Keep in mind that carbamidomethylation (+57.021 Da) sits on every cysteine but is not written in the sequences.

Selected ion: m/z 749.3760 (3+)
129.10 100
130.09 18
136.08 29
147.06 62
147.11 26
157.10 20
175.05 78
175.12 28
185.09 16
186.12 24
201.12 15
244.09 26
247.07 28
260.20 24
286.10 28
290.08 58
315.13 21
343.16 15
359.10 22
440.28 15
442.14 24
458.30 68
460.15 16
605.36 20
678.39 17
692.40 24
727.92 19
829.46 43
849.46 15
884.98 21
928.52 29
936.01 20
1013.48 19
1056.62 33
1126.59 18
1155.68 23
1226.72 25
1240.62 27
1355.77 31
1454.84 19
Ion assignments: 147.11 [y1 +K] | 260.20 [y2 +L] | 458.30 [y4 +PT] | 605.36 [y5 +F] | 692.40 [y6 +S] | 829.46 [y7 +H] | 928.52 [y8 +V] | 1056.62 [y9 +K] | 1155.68 [y10 +V] | 1226.72 [y11 +A] | 1355.77 [y12 +E] | 678.39 [y12^2] | 1454.84 [y13 +V] | 727.92 [y13^2] | 849.46 [y15^2 +NE] | 884.98 [y16^2 +A] | 175.05 [b1 +[Carbamyl]-M] | 290.08 [b2 +D] | 129.10 [y1-18] | 130.09 [y1-17] | 440.28 [y4-18] | 359.10 [b3-18] | 460.15 [b4-18] | 147.06 [a1] | 244.09 [internal NE] | 315.13 [internal ANE] | 343.16 [internal NEV]
Putative peptide: [Carbamyl]-MDSTANEVEAVKVHSFPTLK (prob. 0.99)
Theoretical neutral mass: 2245.1049 Da; Matched intensity: 75%; Bonds covered: 16 of 19; Protein: Protein disulfide-isomerase (P4HB, P07237); Taxon: Homo sapiens

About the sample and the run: The biological material was derived from Homo sapiens. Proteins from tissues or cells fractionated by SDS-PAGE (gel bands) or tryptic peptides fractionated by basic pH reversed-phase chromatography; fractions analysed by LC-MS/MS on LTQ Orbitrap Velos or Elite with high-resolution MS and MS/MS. Experimental condition: clinical group: histologically normal; time: fetal; material: ovary; extract: basic reversed-phase peptide fractionation; method: basic reversed-phase fractionation, LTQ Orbitrap Elite; fraction: 24. Proteins were proteolysed with trypsin. Fragmentation by HCD.